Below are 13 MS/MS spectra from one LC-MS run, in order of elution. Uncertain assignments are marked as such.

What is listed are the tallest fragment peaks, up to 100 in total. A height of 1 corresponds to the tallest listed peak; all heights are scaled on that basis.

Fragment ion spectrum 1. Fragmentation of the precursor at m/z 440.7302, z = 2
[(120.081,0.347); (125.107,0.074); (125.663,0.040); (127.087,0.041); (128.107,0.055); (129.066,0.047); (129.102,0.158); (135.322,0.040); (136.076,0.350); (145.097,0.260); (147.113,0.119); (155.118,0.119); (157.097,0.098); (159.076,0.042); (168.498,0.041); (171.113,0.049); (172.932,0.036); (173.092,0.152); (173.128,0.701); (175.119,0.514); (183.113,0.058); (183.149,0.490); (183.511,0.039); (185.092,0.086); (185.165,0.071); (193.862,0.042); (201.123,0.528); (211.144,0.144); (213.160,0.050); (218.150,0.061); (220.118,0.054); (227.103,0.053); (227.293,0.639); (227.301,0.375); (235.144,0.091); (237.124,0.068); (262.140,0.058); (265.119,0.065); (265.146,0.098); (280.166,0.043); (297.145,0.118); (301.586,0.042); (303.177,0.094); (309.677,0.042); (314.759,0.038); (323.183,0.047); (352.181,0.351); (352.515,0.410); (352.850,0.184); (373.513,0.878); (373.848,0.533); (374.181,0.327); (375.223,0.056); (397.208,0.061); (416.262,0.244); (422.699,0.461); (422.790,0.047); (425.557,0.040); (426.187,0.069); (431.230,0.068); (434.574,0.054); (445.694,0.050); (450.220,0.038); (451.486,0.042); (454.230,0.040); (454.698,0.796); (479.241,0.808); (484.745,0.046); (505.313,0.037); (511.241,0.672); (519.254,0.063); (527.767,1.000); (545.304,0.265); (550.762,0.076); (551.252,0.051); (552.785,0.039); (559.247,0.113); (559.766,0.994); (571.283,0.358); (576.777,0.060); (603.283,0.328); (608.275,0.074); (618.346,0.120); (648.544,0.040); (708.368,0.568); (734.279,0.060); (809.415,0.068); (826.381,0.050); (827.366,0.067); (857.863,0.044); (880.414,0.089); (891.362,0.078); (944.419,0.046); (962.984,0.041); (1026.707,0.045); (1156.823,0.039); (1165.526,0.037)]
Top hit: ATYELQR
ID confidence: highly likely
Molecular formula: C38H61N11O13
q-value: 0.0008
Source protein: Apolipoprotein B-100 (APOB, P04114)
Residues: 1018-1024
Organism: Homo sapiens
Ions assigned: y1 (175.12) | y2 (303.18) | y3 (416.26) | y4 (545.30) | y5 (708.37) | y6 (809.42) | b2 (173.09) | a2 (145.10) | immonium Y (136.08)

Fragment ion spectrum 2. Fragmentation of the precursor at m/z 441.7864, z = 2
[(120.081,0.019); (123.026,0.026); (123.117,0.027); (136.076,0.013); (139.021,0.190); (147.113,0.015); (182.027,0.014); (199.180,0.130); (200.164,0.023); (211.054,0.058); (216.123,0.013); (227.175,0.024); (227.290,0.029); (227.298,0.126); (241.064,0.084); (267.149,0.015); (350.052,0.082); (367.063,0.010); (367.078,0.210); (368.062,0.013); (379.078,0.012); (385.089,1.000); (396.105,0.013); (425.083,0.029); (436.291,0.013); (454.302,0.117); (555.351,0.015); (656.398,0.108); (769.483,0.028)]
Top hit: IITTPPLK
ID confidence: almost certain
Molecular formula: C42H75N9O11
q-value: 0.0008
Source protein: Apolipoprotein B-100 (APOB, P04114)
Residues: 3141-3148
Organism: Homo sapiens
Ions assigned: y1 (147.11) | y4 (454.30) | y5 (555.35) | y6 (656.40) | y7 (769.48) | b2 (227.18) | y4-H2O (436.29) | a2 (199.18)

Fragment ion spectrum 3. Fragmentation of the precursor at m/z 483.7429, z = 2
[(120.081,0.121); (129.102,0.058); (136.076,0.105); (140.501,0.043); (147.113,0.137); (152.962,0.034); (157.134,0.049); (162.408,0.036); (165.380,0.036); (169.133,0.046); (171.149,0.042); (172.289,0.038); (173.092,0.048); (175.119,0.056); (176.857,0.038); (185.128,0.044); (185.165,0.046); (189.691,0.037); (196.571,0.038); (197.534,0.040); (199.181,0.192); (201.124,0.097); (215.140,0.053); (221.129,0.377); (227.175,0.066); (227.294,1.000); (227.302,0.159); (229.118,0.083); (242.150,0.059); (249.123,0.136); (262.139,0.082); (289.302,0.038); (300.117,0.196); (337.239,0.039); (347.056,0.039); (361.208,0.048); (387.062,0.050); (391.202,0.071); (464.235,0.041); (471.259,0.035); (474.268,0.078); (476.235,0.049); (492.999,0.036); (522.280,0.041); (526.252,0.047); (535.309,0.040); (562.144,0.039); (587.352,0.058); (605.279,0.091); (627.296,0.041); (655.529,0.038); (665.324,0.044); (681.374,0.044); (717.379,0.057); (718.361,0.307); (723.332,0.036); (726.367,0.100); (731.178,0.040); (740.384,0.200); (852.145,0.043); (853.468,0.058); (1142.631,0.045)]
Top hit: TFIEDVN[+0.9840]K
ID confidence: almost certain
Molecular formula: C43H67N9O16
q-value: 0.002
Source protein: Apolipoprotein B-100 (APOB, P04114)
Residues: 2411-2418
Organism: Homo sapiens
Ions assigned: y1 (147.11) | y2 (262.14) | y3 (361.21) | y4 (476.24) | y5 (605.28) | y6 (718.36) | b2 (249.12) | y1-H2O (129.10) | a2 (221.13) | immonium F (120.08)

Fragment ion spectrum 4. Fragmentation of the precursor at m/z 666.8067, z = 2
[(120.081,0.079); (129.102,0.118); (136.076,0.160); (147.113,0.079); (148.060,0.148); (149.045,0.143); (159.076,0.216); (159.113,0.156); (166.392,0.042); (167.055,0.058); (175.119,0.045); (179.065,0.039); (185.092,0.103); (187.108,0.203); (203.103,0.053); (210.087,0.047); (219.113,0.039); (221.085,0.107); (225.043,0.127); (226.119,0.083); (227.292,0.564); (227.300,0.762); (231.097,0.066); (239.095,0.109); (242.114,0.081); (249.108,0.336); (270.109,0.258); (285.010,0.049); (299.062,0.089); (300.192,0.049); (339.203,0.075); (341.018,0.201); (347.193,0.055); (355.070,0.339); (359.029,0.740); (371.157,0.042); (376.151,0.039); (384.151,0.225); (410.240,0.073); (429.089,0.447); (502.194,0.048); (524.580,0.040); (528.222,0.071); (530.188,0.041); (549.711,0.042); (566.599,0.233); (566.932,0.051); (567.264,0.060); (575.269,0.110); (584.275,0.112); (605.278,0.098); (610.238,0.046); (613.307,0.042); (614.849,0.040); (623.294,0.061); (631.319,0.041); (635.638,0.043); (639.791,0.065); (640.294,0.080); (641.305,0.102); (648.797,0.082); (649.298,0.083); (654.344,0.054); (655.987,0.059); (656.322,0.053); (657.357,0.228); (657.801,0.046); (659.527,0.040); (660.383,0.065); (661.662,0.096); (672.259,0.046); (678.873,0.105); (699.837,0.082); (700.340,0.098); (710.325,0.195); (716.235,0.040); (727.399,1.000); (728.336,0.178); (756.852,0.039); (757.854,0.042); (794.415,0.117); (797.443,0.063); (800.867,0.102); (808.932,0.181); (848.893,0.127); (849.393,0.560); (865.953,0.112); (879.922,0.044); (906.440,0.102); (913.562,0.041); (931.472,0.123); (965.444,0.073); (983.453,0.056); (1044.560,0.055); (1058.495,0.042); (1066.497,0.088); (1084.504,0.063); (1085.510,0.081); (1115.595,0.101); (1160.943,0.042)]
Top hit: EGFGHLSPTGTTE
ID confidence: almost certain
Molecular formula: C57H85N15O22
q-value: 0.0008
Source protein: Fibrinogen gamma chain (FGG, P02679)
Residues: 239-251
Organism: Homo sapiens
Ions assigned: y1 (148.06) | y2 (249.11) | y6 (605.28) | b5 (528.22) | b6 (641.31) | b7 (728.34) | b10 (983.45) | b11 (1084.50) | y2-H2O (231.10) | b6-H2O (623.29) | b7-H2O (710.33) | b10-H2O (965.44) | b11-H2O (1066.50) | b12-H2O++ (584.28) | a2 (159.08) | a6 (613.31) | a7 (700.34) | precursor-H2O++ (657.80) | immonium F (120.08) | b11 13C (1085.51)

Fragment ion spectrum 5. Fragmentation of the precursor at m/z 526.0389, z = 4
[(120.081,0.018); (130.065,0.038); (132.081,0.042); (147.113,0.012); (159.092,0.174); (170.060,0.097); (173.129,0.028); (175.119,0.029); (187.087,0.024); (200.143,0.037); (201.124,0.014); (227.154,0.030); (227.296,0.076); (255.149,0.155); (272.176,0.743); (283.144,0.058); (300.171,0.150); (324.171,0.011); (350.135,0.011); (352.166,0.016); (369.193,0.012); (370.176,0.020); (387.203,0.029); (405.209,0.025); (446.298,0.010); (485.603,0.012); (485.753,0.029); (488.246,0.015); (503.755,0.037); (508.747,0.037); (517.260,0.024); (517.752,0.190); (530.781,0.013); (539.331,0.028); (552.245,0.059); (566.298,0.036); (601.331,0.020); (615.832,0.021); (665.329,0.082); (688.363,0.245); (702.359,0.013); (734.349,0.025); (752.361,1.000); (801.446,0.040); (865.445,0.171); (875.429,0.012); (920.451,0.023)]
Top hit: not identified

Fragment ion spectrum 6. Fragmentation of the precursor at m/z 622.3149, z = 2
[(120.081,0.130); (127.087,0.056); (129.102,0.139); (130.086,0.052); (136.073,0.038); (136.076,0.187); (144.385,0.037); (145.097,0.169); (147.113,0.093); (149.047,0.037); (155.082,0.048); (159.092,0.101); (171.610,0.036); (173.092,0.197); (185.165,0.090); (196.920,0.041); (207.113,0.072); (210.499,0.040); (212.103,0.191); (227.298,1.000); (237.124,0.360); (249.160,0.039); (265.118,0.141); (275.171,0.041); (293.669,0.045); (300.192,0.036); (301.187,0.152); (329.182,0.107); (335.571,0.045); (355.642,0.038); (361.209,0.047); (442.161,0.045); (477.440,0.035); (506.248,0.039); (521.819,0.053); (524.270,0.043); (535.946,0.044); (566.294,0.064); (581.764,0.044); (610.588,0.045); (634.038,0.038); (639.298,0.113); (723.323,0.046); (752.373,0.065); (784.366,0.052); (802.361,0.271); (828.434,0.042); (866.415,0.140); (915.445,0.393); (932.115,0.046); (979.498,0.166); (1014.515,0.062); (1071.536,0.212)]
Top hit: ATGVLYDYVN[+0.9840]K
ID confidence: almost certain
Molecular formula: C57H86N12O19
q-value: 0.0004
Source protein: Apolipoprotein B-100 (APOB, P04114)
Residues: 4077-4087
Organism: Homo sapiens
Ions assigned: y1 (147.11) | y3 (361.21) | y4 (524.27) | y5 (639.30) | y6 (802.36) | y7 (915.45) | y8 (1014.52) | y9 (1071.54) | b2 (173.09) | b4 (329.18) | y1-H2O (129.10) | y1-NH3 (130.09) | b2-H2O (155.08) | b3-H2O (212.10) | a2 (145.10) | a4 (301.19) | internal-YDY (442.16) | immonium Y (136.08)

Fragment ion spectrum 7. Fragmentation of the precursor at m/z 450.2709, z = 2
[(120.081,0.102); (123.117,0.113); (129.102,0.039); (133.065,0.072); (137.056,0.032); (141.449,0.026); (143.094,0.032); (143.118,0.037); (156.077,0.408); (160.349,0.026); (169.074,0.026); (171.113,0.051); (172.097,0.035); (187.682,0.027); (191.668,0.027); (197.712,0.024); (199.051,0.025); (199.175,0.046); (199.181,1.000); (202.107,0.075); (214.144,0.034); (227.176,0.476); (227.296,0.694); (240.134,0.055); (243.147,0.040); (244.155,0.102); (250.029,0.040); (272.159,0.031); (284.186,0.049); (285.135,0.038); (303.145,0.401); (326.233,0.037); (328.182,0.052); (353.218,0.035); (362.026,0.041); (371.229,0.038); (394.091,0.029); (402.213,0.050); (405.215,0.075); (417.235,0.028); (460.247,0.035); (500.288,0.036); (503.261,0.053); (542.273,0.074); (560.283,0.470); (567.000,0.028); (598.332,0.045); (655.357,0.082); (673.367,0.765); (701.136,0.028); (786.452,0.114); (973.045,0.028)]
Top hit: LLIGTVFH
ID confidence: highly likely
Alternative assignments: ILIGTVFH (less likely)
Molecular formula: C44H70N10O10
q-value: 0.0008
Ions assigned (first sequence): y1 (156.08) | y2 (303.15) | y3 (402.21) | y4 (503.26) | y5 (560.28) | y6 (673.37) | y7 (786.45) | b2 (227.18) | y2-H2O (285.14) | y5-H2O (542.27) | y6-H2O (655.36) | y6-H2O++ (328.18) | a2 (199.18) | internal-IG-CO (143.12) | internal-IG (171.11) | internal-IGT (272.16) | internal-IGTV (371.23) | internal-GTVF (405.22) | immonium F (120.08)

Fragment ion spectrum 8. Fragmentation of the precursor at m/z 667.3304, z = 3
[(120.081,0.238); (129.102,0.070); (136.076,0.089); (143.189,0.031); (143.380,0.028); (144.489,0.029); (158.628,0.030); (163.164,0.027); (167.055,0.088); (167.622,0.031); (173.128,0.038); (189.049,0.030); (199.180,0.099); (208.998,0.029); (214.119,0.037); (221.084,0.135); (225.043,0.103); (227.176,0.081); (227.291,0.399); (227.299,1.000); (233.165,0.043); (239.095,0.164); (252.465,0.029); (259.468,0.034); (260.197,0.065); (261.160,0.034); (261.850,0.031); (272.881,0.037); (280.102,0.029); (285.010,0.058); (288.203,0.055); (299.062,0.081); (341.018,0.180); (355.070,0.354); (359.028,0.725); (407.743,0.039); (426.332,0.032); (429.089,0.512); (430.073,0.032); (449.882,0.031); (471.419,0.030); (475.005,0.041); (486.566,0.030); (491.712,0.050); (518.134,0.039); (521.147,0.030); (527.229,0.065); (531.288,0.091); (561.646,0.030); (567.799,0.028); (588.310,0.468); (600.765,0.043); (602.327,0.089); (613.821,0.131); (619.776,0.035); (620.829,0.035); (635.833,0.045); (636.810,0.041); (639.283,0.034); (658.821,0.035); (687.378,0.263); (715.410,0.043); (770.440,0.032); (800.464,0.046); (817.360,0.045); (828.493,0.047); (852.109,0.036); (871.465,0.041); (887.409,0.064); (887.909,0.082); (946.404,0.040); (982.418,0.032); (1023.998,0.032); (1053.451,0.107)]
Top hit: LLEM[+15.9949]EEQAAFLVGSATPR + a sodium ion in place of a proton (+21.982 Da) (site open)
ID confidence: about even
Ions assigned: y5 (531.29) | y6 (588.31) | y7 (687.38) | y8 (800.46) | y16++ (887.41) | b2 (227.18) | b8 (982.42) | b9 (1053.45) | y4-NH3++ (214.12) | a2 (199.18) | immonium F (120.08) | y16++ 13C (887.91)

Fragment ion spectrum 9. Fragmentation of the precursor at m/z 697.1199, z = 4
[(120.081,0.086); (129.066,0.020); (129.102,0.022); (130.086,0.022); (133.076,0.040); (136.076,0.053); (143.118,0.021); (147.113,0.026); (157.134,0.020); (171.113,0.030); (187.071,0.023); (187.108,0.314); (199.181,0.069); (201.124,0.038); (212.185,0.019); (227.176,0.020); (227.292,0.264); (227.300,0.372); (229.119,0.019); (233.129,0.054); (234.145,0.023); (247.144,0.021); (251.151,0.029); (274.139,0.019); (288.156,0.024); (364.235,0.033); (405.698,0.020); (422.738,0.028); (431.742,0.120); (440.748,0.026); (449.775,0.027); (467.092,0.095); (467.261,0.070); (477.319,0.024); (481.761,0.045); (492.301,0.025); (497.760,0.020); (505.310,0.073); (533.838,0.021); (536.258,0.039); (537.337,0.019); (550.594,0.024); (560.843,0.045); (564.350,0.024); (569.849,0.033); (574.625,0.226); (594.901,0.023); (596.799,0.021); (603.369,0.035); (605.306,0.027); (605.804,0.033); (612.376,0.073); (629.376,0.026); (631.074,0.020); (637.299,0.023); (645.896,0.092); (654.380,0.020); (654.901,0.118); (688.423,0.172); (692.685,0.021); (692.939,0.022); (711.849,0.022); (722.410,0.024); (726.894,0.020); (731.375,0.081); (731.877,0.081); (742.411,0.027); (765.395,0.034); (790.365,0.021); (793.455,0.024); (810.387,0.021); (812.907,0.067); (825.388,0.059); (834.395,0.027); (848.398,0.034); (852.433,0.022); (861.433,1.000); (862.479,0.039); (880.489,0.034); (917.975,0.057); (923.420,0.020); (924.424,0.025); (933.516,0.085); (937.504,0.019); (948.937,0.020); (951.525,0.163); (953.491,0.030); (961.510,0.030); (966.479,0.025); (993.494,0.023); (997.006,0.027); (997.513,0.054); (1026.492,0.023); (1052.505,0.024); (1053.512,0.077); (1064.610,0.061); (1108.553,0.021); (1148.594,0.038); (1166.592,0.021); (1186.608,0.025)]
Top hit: IHLISTQSAIPYALRVELEDW[+3.9949]NGR
ID confidence: less likely
Ions assigned: y4 (536.26) | y12++ (731.38) | y13++ (812.91) | y14++ (861.43) | y14+++ (574.63) | y15++ (917.98) | y16++ (953.49) | y17++ (997.01) | b2 (251.15) | b3 (364.24) | b4 (477.32) | b5 (564.35) | b7 (793.46) | b8 (880.49) | b8++ (440.75) | b9 (951.53) | b10 (1064.61) | y14-H2O++ (852.43) | b8-H2O (862.48) | b8-H2O++ (431.74) | b9-H2O (933.52) | b9-H2O++ (467.26) | immonium Y (136.08) | y12++ 13C (731.88) | y17++ 13C (997.51)

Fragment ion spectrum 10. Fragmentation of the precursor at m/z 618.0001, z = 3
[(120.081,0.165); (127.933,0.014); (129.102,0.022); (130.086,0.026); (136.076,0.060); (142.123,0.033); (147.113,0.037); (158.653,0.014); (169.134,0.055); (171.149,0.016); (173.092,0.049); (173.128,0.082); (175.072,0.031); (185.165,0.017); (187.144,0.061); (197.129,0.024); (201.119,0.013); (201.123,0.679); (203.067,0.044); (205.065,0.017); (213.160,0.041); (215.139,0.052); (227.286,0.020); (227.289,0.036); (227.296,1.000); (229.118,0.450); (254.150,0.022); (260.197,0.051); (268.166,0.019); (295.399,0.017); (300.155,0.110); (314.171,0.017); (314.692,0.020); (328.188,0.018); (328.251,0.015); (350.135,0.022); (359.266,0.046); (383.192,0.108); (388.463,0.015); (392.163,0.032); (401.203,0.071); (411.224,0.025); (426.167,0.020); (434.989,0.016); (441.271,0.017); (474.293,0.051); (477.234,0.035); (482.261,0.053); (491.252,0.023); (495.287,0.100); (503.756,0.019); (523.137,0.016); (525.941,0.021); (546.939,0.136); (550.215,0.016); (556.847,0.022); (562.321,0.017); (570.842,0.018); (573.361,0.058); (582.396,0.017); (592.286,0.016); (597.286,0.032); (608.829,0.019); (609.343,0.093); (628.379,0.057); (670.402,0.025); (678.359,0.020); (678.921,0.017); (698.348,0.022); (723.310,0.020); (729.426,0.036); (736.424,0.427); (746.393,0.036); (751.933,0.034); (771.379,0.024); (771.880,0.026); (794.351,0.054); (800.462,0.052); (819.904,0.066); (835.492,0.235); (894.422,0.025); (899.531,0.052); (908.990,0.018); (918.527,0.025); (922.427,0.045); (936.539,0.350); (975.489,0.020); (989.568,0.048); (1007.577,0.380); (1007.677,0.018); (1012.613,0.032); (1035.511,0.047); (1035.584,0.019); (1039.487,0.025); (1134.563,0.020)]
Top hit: SDFYDIVLVATPLN[+0.9840]RK
ID confidence: highly likely
Molecular formula: C85H134N20O26
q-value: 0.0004
Source protein: Prenylcysteine oxidase 1 (PCYOX1, Q9UHG3)
Residues: 305-320
Organism: Homo sapiens
Ions assigned: y1 (147.11) | y5 (628.38) | y5++ (314.69) | y6 (729.43) | y7 (800.46) | y8 (899.53) | y9 (1012.61) | y12++ (670.40) | y13++ (751.93) | b2 (203.07) | b3 (350.14) | y1-H2O (129.10) | y1-NH3 (130.09) | a2 (175.07) | immonium F (120.08) | immonium Y (136.08)

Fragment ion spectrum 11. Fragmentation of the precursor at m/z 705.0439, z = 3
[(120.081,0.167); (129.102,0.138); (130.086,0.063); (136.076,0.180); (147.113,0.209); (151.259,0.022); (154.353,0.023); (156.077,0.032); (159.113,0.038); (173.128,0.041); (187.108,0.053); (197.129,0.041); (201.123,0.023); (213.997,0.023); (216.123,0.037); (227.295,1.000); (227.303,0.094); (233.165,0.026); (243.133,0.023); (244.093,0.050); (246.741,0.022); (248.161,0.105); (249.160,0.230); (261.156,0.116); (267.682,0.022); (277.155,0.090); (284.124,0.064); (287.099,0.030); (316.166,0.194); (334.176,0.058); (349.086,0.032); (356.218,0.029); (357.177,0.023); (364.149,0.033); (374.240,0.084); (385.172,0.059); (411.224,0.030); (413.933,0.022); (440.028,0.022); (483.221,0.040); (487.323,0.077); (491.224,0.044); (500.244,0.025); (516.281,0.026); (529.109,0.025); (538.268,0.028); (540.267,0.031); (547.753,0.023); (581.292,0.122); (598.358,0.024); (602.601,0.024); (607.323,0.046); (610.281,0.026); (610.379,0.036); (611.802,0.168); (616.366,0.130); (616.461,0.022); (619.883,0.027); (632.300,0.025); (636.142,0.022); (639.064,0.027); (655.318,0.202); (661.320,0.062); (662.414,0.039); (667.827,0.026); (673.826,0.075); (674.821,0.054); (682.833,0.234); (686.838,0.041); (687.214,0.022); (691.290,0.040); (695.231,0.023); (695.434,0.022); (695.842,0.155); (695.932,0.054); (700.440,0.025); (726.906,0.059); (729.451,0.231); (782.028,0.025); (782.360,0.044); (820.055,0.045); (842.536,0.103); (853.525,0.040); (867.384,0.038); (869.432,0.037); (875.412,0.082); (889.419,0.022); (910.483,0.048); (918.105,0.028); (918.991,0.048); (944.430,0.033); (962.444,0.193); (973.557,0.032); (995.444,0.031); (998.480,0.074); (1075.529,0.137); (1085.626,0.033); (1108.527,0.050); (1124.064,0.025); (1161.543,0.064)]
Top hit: LYPADTPVGNDQLLEILNK
ID confidence: almost certain
Molecular formula: C95H153N23O31
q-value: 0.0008
Source protein: Periostin (POSTN, Q15063)
Residues: 628-646
Organism: Homo sapiens
Ions assigned: y1 (147.11) | y2 (261.16) | y3 (374.24) | y4 (487.32) | y5 (616.37) | y6 (729.45) | y7 (842.54) | y9 (1085.63) | y13++ (726.91) | y17++ (918.99) | b2 (277.16) | b6 (661.32) | y1-H2O (129.10) | y1-NH3 (130.09) | y5-H2O (598.36) | y17-NH3++ (910.48) | a2 (249.16) | internal-PAD (284.12) | internal-GND (287.10) | internal-LLE (356.22) | internal-DQL (357.18) | internal-PADT (385.17) | internal-PVGND (483.22) | internal-PADTPV (581.29) | immonium Y (136.08)

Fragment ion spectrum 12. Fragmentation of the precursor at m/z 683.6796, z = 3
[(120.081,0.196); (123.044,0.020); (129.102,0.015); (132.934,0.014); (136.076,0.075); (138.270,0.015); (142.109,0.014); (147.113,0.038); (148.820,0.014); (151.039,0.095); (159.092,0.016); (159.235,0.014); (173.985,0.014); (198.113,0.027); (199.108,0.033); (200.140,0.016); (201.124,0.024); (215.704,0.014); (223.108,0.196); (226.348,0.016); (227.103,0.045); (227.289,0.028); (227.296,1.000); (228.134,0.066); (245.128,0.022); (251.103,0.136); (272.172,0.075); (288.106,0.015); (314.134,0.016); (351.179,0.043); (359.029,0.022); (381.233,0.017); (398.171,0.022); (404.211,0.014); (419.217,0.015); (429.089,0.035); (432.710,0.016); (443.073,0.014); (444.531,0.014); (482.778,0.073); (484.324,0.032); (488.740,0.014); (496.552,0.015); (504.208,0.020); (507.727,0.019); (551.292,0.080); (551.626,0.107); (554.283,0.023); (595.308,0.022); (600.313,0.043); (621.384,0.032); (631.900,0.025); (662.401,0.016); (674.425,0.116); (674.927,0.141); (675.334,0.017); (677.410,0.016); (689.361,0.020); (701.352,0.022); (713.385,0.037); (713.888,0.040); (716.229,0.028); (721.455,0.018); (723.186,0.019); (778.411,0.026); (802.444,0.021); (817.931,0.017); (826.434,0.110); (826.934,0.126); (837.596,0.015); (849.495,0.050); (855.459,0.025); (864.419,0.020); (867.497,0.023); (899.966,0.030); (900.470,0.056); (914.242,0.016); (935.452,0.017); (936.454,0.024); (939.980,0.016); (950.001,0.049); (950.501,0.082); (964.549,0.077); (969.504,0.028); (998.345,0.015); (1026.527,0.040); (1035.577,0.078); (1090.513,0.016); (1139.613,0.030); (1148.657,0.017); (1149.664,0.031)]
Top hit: SYFPESW[+3.9949]LWEVHLVPR
ID confidence: highly likely
Molecular formula: C99H137N23O25
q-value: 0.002
Source protein: Complement C5 (C5, P01031)
Residues: 767-782
Organism: Homo sapiens
Ions assigned: y2 (272.17) | y4 (484.32) | y5 (621.38) | y7 (849.50) | y8 (1035.58) | y9 (1148.66) | y11++ (713.39) | y13++ (826.43) | y13+++ (551.29) | y14++ (899.97) | y14+++ (600.31) | b2 (251.10) | b3 (398.17) | a2 (223.11) | internal-PES (314.13) | internal-PESW[+3.9949] (504.21) | immonium F (120.08) | immonium Y (136.08) | immonium W (159.09) | y13+++ 13C (551.63) | y11++ 13C (713.89) | y13++ 13C (826.93) | y14++ 13C (900.47)

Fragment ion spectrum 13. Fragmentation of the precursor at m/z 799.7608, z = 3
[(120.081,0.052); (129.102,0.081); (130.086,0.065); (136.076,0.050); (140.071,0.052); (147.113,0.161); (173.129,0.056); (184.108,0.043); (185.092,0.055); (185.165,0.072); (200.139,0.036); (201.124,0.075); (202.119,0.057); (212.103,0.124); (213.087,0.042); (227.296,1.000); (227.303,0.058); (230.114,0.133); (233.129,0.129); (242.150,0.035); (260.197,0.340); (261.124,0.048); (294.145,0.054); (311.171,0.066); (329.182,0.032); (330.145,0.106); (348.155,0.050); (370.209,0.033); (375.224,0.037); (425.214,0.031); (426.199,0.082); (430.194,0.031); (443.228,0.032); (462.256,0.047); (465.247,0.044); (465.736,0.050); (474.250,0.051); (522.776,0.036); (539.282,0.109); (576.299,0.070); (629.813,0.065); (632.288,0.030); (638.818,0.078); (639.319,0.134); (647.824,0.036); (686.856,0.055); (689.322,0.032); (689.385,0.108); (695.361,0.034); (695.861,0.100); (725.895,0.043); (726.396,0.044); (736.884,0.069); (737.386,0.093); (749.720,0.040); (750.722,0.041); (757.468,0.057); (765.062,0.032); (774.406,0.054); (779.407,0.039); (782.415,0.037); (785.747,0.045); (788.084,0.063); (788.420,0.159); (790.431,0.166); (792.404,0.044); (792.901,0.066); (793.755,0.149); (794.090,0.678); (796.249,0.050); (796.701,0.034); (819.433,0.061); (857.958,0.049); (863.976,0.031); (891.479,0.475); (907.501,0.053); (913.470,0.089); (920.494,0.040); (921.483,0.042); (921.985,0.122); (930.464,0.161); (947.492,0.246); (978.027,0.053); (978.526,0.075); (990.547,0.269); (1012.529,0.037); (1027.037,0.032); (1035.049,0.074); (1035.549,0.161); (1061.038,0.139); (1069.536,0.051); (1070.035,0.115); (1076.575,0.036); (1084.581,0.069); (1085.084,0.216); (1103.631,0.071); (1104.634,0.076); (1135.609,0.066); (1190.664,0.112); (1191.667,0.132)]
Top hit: unknown

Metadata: Sample from Homo sapiens. Enzyme used for proteolysis: trypsin. Acquired on Orbitrap Exploris 480 with HCD.